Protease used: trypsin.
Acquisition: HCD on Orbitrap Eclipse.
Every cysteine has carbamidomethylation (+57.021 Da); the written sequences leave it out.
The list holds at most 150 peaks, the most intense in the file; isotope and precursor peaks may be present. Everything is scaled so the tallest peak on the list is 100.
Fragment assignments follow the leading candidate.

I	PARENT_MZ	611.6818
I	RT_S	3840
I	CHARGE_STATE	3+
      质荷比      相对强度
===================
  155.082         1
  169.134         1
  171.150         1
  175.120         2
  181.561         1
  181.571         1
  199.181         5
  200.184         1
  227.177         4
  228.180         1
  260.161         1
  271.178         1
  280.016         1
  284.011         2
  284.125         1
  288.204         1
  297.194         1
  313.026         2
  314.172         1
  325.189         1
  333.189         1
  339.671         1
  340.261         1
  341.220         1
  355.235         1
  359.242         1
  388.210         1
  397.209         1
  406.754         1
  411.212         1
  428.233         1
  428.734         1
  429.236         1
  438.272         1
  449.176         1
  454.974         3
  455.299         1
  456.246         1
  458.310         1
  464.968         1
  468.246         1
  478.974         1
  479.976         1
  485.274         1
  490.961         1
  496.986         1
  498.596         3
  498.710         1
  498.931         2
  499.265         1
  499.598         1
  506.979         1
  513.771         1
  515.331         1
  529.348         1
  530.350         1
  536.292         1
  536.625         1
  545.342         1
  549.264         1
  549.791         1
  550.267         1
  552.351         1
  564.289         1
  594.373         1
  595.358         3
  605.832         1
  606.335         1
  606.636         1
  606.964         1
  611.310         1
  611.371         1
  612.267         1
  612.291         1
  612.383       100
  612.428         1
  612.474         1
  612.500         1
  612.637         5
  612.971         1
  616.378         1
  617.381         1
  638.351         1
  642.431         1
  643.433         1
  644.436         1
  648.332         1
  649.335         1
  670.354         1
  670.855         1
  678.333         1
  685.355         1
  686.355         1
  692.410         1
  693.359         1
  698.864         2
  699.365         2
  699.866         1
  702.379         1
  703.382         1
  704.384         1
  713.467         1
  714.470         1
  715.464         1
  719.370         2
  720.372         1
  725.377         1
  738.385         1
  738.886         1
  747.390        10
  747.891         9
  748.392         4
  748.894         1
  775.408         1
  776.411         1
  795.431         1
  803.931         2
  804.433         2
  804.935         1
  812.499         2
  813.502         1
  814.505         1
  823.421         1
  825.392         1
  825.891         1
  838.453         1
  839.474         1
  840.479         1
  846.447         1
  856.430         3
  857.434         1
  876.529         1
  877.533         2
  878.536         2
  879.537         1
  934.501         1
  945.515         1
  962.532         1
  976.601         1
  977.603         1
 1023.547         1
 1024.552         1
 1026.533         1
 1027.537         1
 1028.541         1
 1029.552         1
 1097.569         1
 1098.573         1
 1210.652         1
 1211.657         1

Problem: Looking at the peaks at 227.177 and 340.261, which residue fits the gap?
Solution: Observed 113.084, residue mass 113.084, matched to leucine or isoleucine (L/I).

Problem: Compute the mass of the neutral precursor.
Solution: 1832.024 Da, i.e. (m/z − 1.00728) × 3.

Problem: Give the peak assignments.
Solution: 175.120 y1 +R | 333.189 y3 +GT | 549.264 y5 +SE | 648.332 y6 +V | 719.370 y7 +A | 856.430 y8 +H | 1026.533 y9 +K(+42.01) | 513.771 y9++ | 1097.569 y10 +A | 1210.652 y11 +L | 605.832 y11++ | 670.354 y12++ +E | 698.864 y13++ +G | 747.390 y14++ +P | 498.596 y14+++ | 803.931 y15++ +L | 536.292 y15+++ | 227.177 b2 +LI | 340.261 b3 +L | 738.385 y14-H2O++ | 199.181 a2 | 155.082 PG internal | 284.125 PGE internal | 314.172 ELA internal | 355.235 LAK(+42.01) internal | 397.209 LPGE internal | 468.246 PGELA internal | 638.351 PGELAK(+42.01) internal | 200.184 a2 isotope | 228.180 b2 isotope | 498.931 y14+++ isotope | 499.265 y14+++ 2nd isotope | 499.598 y14+++ 3rd isotope | 536.625 y15+++ isotope | 550.267 y5 isotope | 606.335 y11++ isotope | 649.335 y6 isotope | 670.855 y12++ isotope | 699.365 y13++ isotope | 699.866 y13++ 2nd isotope | 720.372 y7 isotope | 738.886 y14-H2O++ isotope | 747.891 y14++ isotope | 748.392 y14++ 2nd isotope | 748.894 y14++ 3rd isotope | 804.433 y15++ isotope | 804.935 y15++ 2nd isotope | 857.434 y8 isotope | 1027.537 y9 isotope | 1028.541 y9 2nd isotope | 1029.552 y9 3rd isotope | 1098.573 y10 isotope | 1211.657 y11 isotope

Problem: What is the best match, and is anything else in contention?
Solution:
1. LILPGELAK(+42.01)HAVSEGTR [firm]